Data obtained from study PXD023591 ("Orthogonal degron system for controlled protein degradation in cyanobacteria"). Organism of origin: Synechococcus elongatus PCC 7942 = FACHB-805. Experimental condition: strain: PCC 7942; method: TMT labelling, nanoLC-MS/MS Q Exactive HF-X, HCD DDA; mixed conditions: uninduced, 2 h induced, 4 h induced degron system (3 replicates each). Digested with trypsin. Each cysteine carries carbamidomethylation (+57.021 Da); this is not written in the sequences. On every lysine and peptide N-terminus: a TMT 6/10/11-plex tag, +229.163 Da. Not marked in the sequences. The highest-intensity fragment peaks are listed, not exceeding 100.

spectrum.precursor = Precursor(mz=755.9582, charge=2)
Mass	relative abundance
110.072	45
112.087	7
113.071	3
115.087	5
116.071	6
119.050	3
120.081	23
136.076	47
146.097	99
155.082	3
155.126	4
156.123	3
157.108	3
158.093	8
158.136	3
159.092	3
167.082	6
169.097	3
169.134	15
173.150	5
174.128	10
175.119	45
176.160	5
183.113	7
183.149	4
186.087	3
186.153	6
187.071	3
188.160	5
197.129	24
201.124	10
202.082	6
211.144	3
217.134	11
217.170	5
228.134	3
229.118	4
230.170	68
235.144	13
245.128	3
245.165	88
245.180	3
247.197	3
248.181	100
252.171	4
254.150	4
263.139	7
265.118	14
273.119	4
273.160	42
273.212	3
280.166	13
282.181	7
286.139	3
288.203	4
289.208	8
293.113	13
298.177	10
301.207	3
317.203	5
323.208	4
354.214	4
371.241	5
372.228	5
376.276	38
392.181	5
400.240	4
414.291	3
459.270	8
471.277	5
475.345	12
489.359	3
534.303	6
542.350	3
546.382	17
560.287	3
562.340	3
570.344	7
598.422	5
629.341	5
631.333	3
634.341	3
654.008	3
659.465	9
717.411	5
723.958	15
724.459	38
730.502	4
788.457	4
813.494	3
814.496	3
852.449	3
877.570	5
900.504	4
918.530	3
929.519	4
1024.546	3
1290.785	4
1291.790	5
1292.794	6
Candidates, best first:
* SM(+15.99)AVFALGIK: 0.90
Modifications: oxidation on M2
Molecular formula: C64[13C]8H121N13[15N]2O17S
Calculated monoisotopic mass: 1509.8995 Da
Bonds covered: 7 of 9
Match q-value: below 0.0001
From protein: PBS lyase HEAT-like repeat (Synpcc7942_1721, Q31MG8)
Position in protein: 53-62
Precursor neutral mass: 1509.902 Da
Matched peaks:
mz,ion
120.081,F immonium
230.170,tag ion
289.208,a1
317.203,b1
376.276,y1
400.240,b2-CH4SO
471.277,b3-CH4SO
489.359,y2
546.382,y3
570.344,b4-CH4SO
634.341,b4
659.465,y4
717.411,b5-CH4SO
723.958,prec-CH4SO^2
730.502,y5
852.449,b6
877.570,y6